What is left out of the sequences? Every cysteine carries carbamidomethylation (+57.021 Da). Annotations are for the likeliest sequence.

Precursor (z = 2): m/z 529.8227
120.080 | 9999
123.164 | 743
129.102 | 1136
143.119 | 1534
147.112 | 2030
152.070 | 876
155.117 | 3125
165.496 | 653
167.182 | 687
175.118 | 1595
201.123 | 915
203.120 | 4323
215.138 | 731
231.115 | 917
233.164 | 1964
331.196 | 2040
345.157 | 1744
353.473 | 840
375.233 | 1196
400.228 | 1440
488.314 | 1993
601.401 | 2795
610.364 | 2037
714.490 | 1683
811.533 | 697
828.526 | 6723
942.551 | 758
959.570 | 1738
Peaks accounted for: 828.526 (y(7)+) | 203.120 (a(2)+) | 601.401 (y(5)+) | 488.314 (y(4)+) | 345.157 (b(3)+) | 959.570 (y(8)+) | 714.490 (y(6)+) | 175.118 (y(1)+) | 375.233 (y(3)+) | 231.115 (b(2)+) | 201.123 (LS internal)
Ranking:
#1 VMNLLLSIR (confidence 99%)
Modified residues: none; Formula: C47H87N13O12S; Mass error: -0.9 ppm; Matched intensity: 45%; Bonds covered: 7 of 8; From protein: Ubiquitin conjugation factor E4 ufd-2 (ufd-2, Q09349); Order taken from the database: S7-I8

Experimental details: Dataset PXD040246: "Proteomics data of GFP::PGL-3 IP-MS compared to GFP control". Biological source: Caenorhabditis elegans. enzyme=trypsin. The spectra come from Orbitrap Exploris 480, and fragmentation was by HCD.